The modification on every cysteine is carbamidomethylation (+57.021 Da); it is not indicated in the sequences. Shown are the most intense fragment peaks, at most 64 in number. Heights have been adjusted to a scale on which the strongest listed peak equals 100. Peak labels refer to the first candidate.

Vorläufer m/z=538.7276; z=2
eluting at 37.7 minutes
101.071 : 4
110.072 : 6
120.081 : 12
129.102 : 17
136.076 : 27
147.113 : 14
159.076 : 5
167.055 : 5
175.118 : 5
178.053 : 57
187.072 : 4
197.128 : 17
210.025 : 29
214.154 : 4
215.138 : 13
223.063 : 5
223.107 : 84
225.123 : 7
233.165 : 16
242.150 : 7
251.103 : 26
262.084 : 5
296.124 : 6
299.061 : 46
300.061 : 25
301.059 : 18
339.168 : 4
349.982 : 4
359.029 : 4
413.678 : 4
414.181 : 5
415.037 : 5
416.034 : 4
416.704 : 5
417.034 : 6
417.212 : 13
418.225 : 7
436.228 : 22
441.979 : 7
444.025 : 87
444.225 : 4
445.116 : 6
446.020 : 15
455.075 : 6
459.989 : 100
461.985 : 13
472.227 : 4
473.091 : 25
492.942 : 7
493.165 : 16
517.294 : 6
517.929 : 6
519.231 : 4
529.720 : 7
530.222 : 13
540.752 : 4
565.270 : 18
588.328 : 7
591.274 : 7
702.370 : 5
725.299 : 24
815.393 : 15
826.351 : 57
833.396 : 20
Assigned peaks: 223.107: a2; 826.351: y7; 136.076: Y immonium; 251.103: b2; 725.299: y6; 436.228: y4; 565.270: y5; 120.081: F immonium; 529.720: p-H2O++; 175.118: y1; 413.678: y7++
Peptide matches: {"SYTCEGGFR": "99%"}
Theoretical neutral mass: 1075.4393 Da | Precursor error: +1.3 ppm | Share of listed intensity explained: 28% | Backbone bonds with an ion: 5 of 8 | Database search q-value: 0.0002 | From protein: Complement factor H (CFH, P08603) | Observed mass: 1075.441 Da | Peptide ends: one end was not made by the enzyme

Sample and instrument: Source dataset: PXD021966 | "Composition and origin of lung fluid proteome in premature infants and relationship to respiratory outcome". The biological source of the sample is Homo sapiens. Recorded for this sample: material: tracheal aspirate; clinical group: intubated premature infant with lung injury. The sample was digested using trypsin. MS/MS on Q Exactive, fragmentation by HCD.